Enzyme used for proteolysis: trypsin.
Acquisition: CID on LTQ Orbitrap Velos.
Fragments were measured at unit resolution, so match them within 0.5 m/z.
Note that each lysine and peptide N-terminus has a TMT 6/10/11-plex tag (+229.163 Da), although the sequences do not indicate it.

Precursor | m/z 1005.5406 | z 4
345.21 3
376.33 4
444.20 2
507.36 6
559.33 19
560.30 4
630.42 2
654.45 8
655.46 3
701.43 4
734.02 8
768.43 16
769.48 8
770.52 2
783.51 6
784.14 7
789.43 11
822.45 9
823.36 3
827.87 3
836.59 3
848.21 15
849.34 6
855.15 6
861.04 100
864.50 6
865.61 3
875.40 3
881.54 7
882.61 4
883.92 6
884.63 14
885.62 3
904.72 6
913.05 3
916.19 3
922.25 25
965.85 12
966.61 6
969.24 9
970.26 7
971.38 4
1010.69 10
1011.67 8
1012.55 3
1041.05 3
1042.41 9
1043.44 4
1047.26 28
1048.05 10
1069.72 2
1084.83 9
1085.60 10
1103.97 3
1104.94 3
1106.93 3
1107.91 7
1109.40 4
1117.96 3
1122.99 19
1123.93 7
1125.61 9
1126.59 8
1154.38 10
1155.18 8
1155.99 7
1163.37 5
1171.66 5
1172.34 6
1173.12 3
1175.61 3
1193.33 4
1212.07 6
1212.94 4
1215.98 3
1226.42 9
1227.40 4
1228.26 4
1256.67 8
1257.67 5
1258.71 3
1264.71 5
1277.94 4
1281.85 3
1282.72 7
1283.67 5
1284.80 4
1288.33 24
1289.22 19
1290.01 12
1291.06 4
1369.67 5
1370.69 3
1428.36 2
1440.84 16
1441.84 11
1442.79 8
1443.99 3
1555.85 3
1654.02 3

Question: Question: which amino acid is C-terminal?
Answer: K, lysine.

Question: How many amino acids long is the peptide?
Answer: 27 amino acid residues.

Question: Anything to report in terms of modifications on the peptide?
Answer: None.

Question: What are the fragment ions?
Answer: 376.33 is y1, 507.36 is y2, 654.45 is y3, 768.43 is y4, 881.54 is y5, 1010.69 is y6, 1125.61 is y7, 1256.67 is y8, 1369.67 is y9, 1440.84 is y10, 1555.85 is y11, 1042.41 is y14²⁺, 345.21 is b1, 444.20 is b2, 559.33 is b3, 630.42 is b4, 701.43 is b5, 734.02 is b9²⁺, 848.21 is b11²⁺, 969.24 is b13²⁺, 789.43 is b15³⁺, 822.45 is b16³⁺, 922.25 is b19³⁺, 965.85 is b20³⁺, 1084.83 is b23³⁺, 1122.99 is b24³⁺, 1154.38 is y16-H2O²⁺ or y24³⁺, 560.30 is b3+i, 655.46 is y3+i, 769.48 is y4+i, 882.61 is y5+i, 1011.67 is y6+i, 1126.59 is y7+i, 1257.67 is y8+i, 1370.69 is y9+i, 1441.84 is y10+i

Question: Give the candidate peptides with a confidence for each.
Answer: DVDAAYMNKVELEAKVDALMDEINFMK - confident

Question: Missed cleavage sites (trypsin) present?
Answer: 2: after K9 and K15.

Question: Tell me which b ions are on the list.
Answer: b1, b2, b3, b4, b5, b9, b11, b13, b15, b16, b19, b20, b23 and b24.

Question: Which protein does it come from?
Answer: Keratin, type II cytoskeletal 5 (KRT5, P13647), residues 278 to 304.